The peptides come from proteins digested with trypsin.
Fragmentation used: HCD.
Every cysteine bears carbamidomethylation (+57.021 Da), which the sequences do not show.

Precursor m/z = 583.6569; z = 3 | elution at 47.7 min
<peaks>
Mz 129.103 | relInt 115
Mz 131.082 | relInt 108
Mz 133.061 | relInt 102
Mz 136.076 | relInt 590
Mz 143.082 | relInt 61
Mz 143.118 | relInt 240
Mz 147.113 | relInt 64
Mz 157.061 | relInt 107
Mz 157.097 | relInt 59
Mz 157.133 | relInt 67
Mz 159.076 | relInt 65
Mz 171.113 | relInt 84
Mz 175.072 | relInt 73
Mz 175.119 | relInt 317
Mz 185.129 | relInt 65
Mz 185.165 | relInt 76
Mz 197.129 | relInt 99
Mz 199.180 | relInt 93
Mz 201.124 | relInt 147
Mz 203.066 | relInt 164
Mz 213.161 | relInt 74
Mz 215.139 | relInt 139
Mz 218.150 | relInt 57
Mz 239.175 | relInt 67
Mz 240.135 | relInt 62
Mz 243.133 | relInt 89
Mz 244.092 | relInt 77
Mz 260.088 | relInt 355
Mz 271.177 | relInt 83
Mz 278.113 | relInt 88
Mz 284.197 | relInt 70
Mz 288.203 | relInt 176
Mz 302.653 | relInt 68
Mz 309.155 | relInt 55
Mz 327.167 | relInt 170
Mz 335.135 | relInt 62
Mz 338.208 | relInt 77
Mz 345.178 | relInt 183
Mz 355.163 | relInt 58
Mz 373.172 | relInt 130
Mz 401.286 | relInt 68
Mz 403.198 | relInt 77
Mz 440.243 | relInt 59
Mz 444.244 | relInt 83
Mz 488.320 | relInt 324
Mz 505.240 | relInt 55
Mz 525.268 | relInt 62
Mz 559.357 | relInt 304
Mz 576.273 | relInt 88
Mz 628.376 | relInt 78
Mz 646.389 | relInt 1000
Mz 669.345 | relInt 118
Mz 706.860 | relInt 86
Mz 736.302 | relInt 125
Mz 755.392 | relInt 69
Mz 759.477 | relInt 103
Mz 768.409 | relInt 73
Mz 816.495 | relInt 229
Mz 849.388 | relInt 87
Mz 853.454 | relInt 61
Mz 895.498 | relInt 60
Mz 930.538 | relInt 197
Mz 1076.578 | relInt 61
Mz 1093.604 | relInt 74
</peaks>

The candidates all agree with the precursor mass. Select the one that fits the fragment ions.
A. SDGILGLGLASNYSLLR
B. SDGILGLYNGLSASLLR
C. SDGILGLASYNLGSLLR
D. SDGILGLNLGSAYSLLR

SDGILGLYNGLSASLLR, listed as B. Tally of matched b and y ions: 8 for A, 13 for B, 8 for C and 8 for D.

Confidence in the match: 99%
Interpreted peaks: SA-CO internal (131.082) | Y immonium (136.076) | GI-CO internal (143.118) | SA internal (159.076) | GI internal (171.113) | a2+ (175.072) | y1+ (175.119) | LS internal (201.124) | b2+ (203.066) | b3+ (260.088) | y2-NH3+ (271.177) | YN internal (278.113) | GIL internal (284.197) | y2+ (288.203) | YNG internal (335.135) | a4+ (345.178) | b4-H2O+ (355.163) | b4+ (373.172) | y3+ (401.286) | y4+ (488.320) | b6-H2O+ (525.268) | y5+ (559.357) | y6-H2O+ (628.376) | y6+ (646.389) | y7+ (759.477) | y8+ (816.495) | y9+ (930.538) | y10-NH3+ (1076.578) | y10+ (1093.604)